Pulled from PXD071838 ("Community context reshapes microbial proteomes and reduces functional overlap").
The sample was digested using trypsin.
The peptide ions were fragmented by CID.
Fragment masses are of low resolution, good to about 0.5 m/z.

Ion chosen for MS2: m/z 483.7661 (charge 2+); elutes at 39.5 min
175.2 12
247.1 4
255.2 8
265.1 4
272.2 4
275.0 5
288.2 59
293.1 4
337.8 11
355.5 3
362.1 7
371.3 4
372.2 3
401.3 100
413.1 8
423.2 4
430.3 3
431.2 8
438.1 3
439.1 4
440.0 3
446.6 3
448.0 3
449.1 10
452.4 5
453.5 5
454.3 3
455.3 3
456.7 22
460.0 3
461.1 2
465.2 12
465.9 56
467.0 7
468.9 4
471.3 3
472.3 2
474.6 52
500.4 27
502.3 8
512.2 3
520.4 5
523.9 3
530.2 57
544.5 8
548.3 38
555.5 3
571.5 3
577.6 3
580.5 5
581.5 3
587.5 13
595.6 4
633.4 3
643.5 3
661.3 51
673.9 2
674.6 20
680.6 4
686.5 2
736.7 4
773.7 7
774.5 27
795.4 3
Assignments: y1 = 175.2 | y2 = 288.2 | y3 = 401.3 | y4 = 500.4 | y5 = 587.5 | y6 = 674.6 | y6²⁺ = 337.8 | b2 = 293.1 | b4-H2O = 449.1 | b5-H2O = 548.3 | b6-H2O = 661.3 | b7-H2O = 774.5 | a2 = 265.1 | precursor-H2O²⁺ = 474.6
Shortlist: {"EYSSVILR": "very high"}
Monoisotopic mass: 965.5182 Da
Precursor mass error: -0.6 ppm
Explained intensity: 56%
Source protein: Alpha-glucosidase (SAMN02745229_02844, A0A1M5ZZ77)
Organism: Butyrivibrio fibrisolvens
Observed mass: 965.518 Da
Residues the ladder does not order: E1-Y2